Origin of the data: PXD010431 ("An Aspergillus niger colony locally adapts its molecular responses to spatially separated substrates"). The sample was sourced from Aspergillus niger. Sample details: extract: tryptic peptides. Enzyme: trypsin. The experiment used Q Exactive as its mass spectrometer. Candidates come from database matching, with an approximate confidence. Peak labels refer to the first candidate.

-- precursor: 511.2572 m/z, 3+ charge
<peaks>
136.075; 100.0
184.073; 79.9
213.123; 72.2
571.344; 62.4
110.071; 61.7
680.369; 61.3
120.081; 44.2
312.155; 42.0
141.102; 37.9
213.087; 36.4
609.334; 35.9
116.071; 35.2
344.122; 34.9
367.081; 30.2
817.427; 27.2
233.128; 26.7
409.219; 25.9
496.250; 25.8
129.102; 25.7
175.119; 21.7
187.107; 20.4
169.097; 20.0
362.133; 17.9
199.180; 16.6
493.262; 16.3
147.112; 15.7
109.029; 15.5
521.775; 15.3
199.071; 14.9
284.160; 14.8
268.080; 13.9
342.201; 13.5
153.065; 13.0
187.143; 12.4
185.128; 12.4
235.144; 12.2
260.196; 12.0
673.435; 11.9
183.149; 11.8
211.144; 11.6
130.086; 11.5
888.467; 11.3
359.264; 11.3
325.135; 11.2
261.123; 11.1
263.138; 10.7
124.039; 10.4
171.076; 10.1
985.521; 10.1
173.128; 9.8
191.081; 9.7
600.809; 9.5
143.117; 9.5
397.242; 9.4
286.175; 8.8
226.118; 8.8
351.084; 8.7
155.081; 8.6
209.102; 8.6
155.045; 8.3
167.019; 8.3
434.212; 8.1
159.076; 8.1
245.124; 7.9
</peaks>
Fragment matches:
| m/z | ion |
|---|---|
| 175.119 | y1 |
| 409.219 | y3 |
| 496.250 | y4 |
| 609.334 | y5 |
| 680.369 | y6 |
| 817.427 | y7 |
| 888.467 | y8 |
| 985.521 | y9 |
| 493.262 | y9^2 |
| 521.775 | y10^2 |
| 600.809 | y12^2 |
| 169.097 | b2 |
| 245.124 | y2-17 |
| 141.102 | a2 |
| 226.118 | int(AGP) |
| 110.071 | immonium H |
| 120.081 | immonium F |
| 136.075 | immonium Y |
Proposed sequence: APYSAGPAHAISFSR
P(correct): 0.99
Formula: C69H102N20O20 | Bonds covered: 11 of 14 | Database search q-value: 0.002 | Observed mass: 1530.750 Da | Order taken from the database: A1-P2, S4-A5, F13-S14